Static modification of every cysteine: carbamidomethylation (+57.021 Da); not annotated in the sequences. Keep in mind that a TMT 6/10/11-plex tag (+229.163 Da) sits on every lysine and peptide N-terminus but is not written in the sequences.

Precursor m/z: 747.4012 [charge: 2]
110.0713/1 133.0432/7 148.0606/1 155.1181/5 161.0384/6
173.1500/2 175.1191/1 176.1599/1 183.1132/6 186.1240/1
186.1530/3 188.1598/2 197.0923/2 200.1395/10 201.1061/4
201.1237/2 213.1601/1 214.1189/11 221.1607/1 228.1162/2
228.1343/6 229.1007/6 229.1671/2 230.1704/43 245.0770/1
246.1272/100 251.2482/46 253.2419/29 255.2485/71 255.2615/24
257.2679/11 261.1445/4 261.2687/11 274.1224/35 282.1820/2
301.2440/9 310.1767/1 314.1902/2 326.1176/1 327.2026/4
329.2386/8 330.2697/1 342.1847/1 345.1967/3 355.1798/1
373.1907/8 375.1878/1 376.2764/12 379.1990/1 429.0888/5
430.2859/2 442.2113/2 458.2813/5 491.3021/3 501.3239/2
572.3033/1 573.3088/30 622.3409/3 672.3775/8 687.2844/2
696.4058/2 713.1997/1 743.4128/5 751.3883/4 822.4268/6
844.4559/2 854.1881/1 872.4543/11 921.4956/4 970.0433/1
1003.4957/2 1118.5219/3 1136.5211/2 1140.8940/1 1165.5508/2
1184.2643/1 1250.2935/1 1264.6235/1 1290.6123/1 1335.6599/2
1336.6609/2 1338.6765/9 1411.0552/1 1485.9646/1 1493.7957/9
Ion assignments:
ion	m/z
y1 +K	376.2764
y2 +D	491.3021
y3 +M	622.3409
y4 +E	751.3883
y5 +A	822.4268
y6 +V	921.4956
y8 +ED	1165.5508
b1 +V	329.2386
b2 +E	458.2813
b3 +D	573.3088
b4 +V	672.3775
b5 +A	743.4128
b6 +E	872.4543
b7 +M	1003.4957
b8 +D	1118.5219
a1	301.2440
a2	430.2859
a6	844.4559
precursor	1493.7957
cleaved tag	230.1704
Proposed peptide: VEDVAEMDK
Estimated confidence: firm
Modified residues: only the fixed ones | Formula: C58[13C]8H110N12[15N]2O22S | Theoretical neutral mass: 1492.7849 Da | Precursor mass error: +2.0 ppm | Matched intensity: 26% | Backbone bonds with an ion: 8 of 8 | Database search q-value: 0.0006 | Source protein: Alpha-1,4 glucan phosphorylase (A0A3Q2CIL7) | Protein positions: 759-767 | Organism: Cyprinodon variegatus | Observed mass: 1492.788 Da

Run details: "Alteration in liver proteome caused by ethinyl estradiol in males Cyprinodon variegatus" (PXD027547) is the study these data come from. The biological material was derived from Cyprinodon variegatus. Conditions of this sample: run type: fraction series; material: liver; sex: male; TMT mix: 5 ethinyl estradiol 100 ng/L pools and 5 solvent control (DMSO) pools; time: 7 days exposure. Digestion enzyme: trypsin. Analysis was carried out on LTQ Orbitrap Elite.